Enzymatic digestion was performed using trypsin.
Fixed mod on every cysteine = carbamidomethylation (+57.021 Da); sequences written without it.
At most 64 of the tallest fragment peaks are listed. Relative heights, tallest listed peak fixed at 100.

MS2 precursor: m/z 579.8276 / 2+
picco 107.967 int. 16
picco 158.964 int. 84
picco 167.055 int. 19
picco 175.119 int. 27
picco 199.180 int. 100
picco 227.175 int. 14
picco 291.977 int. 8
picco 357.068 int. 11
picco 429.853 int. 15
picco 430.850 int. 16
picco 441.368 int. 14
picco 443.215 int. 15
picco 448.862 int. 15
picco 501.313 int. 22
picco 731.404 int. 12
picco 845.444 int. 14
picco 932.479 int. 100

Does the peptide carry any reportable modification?
Modifications to report: none.

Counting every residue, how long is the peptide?
10 residues in total.

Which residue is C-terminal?
Arginine (R)

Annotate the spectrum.
175.119 -> y1 +R | 501.313 -> y4 +NLV | 731.404 -> y6 +TE | 845.444 -> y7 +N | 932.479 -> y8 +S | 227.175 -> b2 +II | 199.180 -> a2

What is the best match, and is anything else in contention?
1. IISNTENLVR - 0.99

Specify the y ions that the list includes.
y1, y4, y6, y7 and y8.

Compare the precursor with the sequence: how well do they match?
The mass error is +0.2 ppm, as the calculated m/z is 579.8275.

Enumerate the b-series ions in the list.
b2.

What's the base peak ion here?
m/z 199.180 is a2: the first 2 residues (II), charge 1+, minus CO.